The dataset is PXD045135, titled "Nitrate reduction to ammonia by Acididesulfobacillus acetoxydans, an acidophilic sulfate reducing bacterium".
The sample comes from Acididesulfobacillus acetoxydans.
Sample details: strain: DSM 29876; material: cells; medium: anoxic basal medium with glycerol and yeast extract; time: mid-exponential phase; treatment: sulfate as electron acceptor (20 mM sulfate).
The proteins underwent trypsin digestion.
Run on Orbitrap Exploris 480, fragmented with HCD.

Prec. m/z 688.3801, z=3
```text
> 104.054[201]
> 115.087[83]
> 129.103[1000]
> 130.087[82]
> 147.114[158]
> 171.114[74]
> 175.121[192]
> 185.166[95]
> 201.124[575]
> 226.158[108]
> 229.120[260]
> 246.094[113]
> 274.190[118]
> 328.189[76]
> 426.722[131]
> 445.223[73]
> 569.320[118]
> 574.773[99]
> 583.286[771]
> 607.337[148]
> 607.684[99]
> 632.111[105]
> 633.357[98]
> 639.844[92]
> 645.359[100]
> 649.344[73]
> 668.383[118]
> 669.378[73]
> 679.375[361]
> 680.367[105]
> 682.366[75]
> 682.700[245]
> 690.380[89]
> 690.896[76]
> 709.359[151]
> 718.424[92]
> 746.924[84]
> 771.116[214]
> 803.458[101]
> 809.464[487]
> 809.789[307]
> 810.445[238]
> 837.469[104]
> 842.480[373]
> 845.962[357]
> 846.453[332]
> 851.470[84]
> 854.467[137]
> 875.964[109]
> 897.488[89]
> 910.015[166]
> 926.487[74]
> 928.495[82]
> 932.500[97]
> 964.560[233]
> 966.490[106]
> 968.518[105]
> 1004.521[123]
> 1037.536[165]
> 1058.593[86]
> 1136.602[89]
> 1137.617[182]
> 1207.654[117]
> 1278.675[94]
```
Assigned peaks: 682.70 -> precursor-NH3+++, 175.12 -> y1+, 1137.62 -> y9+, 854.47 -> y6+, 274.19 -> y2+, 668.38 -> y5+, 569.32 -> y9++, 932.50 -> y16++, 682.37 -> precursor-H2O+++, 926.49 -> b9+
Best hit: KAAGLEELNPSVWHKEVR (90%)
PTMs: none | Mass error: +10.9 ppm | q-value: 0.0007 | Species: Acididesulfobacillus acetoxydans | Neutral mass: 2062.118 Da
Probable co-eluting peptide: MNKAELVAAVAEKTDMSKK, 3+, precursor 688.70. Ions: 147.11 -> y1+, 246.09 -> b2+, 445.22 -> b4+, 709.36 -> y6+, 928.50 -> b9+, 1037.54 -> y9+, 1136.60 -> y10+, 1278.68 -> y12+